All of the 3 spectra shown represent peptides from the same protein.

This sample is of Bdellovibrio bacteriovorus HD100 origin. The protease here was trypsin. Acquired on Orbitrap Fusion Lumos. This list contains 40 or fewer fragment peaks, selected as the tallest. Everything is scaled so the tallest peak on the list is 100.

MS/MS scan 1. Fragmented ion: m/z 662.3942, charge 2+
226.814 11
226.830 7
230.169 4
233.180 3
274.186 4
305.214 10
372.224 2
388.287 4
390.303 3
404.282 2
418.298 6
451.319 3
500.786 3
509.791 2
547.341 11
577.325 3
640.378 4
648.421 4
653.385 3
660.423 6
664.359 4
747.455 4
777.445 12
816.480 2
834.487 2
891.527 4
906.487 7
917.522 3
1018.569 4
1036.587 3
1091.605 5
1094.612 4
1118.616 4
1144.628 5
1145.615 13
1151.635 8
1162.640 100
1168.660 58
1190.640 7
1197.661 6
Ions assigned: y5 (577.325); y6 (664.359); y7 (777.445); y8 (906.487); b1 (418.298); b2 (547.341); b3 (660.423); b4 (747.455); b5 (834.487); b7 (1036.587); y3-NH3 (372.224); b5-H2O (816.480); b6-H2O (917.522); b7-H2O (1018.569); a1 (390.303); precursor-H2O²⁺ (653.385); whole tag (305.214)
Rank 1: [TMTpro]-LEISSTTLR
Reliability: 99%

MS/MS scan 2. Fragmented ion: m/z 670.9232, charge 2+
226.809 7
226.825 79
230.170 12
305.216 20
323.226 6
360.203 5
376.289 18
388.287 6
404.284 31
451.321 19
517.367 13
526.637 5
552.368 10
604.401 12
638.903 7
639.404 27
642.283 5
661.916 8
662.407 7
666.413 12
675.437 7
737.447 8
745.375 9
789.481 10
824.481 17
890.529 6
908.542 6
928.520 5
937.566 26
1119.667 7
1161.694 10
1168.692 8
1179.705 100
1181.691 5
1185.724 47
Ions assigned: y1 (451.321); y2 (552.368); y3 (666.413); y4 (737.447); y5 (824.481); y6 (937.566); b1 (404.284); b2 (517.367); b3 (604.401); b4 (675.437); b5 (789.481); b6 (890.529); a1 (376.289); precursor-H2O²⁺ (661.916); precursor-NH3²⁺ (662.407); whole tag (305.216)
Rank 1: [TMTpro]-VLSANTK[TMTpro]
Reliability: 99%

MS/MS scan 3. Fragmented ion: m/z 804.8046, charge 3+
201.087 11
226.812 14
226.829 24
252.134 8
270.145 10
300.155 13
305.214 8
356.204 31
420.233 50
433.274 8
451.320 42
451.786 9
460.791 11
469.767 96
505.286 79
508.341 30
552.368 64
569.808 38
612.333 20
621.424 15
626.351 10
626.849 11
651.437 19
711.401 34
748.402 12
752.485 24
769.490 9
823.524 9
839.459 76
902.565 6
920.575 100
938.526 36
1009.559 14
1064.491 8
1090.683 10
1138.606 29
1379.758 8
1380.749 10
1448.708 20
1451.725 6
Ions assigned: y1 (451.320); y2 (552.368); y3 (651.437); y4 (752.485); y5 (823.524); y6 (920.575); y6²⁺ (460.791); y8 (1090.683); b3 (612.333); b4 (711.401); b5 (839.459); b6 (938.526); b7 (1009.559); b8 (1138.606); b11 (1379.758); y6-H2O (902.565); y6-H2O²⁺ (451.786); int(AE) (201.087); int(PAT-H2O) (252.134); int(PAT) (270.145); int(VAE) (300.155); whole tag (305.214); b11 iso1 (1380.749)
Rank 1: [TMTpro]-SYGVQVAELAGLPATVTK[TMTpro]
Reliability: 99%

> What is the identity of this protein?
DNA mismatch repair protein MutS (mutS, Q6MLQ3).

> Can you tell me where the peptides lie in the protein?
LEISSTTLR (239-247), VLSANTK (483-489), SYGVQVAELAGLPATVTK (739-756).

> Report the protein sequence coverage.
34 of 840 residues (4%).